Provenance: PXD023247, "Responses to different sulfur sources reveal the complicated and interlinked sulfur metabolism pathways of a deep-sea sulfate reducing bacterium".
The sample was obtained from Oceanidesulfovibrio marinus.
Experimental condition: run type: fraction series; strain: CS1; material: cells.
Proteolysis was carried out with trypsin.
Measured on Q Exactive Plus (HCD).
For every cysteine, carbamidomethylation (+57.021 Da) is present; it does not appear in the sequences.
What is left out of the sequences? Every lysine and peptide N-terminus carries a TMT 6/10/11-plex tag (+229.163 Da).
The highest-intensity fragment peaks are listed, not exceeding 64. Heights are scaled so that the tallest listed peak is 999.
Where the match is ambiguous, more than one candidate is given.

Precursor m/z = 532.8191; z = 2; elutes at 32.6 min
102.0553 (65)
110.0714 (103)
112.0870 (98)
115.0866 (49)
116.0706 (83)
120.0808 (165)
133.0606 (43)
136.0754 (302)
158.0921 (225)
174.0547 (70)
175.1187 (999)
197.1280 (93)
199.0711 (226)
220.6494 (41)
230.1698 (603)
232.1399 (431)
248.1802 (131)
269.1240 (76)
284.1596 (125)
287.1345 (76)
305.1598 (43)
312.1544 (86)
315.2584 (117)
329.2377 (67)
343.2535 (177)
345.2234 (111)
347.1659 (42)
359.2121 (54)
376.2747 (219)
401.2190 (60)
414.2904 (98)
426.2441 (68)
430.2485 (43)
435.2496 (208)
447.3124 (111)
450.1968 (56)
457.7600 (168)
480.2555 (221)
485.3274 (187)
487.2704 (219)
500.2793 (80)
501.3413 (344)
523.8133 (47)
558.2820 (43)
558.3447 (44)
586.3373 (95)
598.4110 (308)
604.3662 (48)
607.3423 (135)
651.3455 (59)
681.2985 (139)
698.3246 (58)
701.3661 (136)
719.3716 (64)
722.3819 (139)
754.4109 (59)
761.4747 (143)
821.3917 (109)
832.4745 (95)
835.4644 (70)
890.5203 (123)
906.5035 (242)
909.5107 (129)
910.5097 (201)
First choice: IAAYIQ[Deamidated]R (confidence 95%)
Calculated monoisotopic mass: 1063.6229 Da
Precursor error: +0.7 ppm
Share of listed intensity explained: 37%
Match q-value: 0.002
Neutral mass: 1063.624 Da
Order not fixed by the main ion series: Y4-I5
Peak annotations:
102.0553 (65) <n/a>
110.0714 (103) <n/a>
112.0870 (98) <immonium R-NH3>
115.0866 (49) <n/a>
116.0706 (83) <n/a>
120.0808 (165) <n/a>
133.0606 (43) <n/a>
136.0754 (302) <immonium Y>
158.0921 (225) <y1-NH3>
174.0547 (70) <n/a>
175.1187 (999) <y1>
197.1280 (93) <n/a>
199.0711 (226) <n/a>
220.6494 (41) <n/a>
230.1698 (603) <tag ion>
232.1399 (431) <n/a>
248.1802 (131) <n/a>
269.1240 (76) <n/a>
284.1596 (125) <n/a>
287.1345 (76) <y2-NH3>
305.1598 (43) <n/a>
312.1544 (86) <n/a>
315.2584 (117) <a1>
329.2377 (67) <n/a>
343.2535 (177) <b1>
345.2234 (111) <n/a>
347.1659 (42) <n/a>
359.2121 (54) <n/a>
376.2747 (219) <n/a>
401.2190 (60) <n/a>
414.2904 (98) <b2>
426.2441 (68) <n/a>
430.2485 (43) <n/a>
435.2496 (208) <n/a>
447.3124 (111) <n/a>
450.1968 (56) <n/a>
457.7600 (168) <n/a>
480.2555 (221) <n/a>
485.3274 (187) <b3>
487.2704 (219) <n/a>
500.2793 (80) <n/a>
501.3413 (344) <n/a>
523.8133 (47) <prec-H2O^2+>
558.2820 (43) <n/a>
558.3447 (44) <n/a>
586.3373 (95) <n/a>
598.4110 (308) <n/a>
604.3662 (48) <n/a>
607.3423 (135) <n/a>
651.3455 (59) <y5>
681.2985 (139) <n/a>
698.3246 (58) <n/a>
701.3661 (136) <n/a>
719.3716 (64) <n/a>
722.3819 (139) <y6>
754.4109 (59) <n/a>
761.4747 (143) <b5>
821.3917 (109) <n/a>
832.4745 (95) <n/a>
835.4644 (70) <n/a>
890.5203 (123) <b6>
906.5035 (242) <n/a>
909.5107 (129) <n/a>
910.5097 (201) <n/a>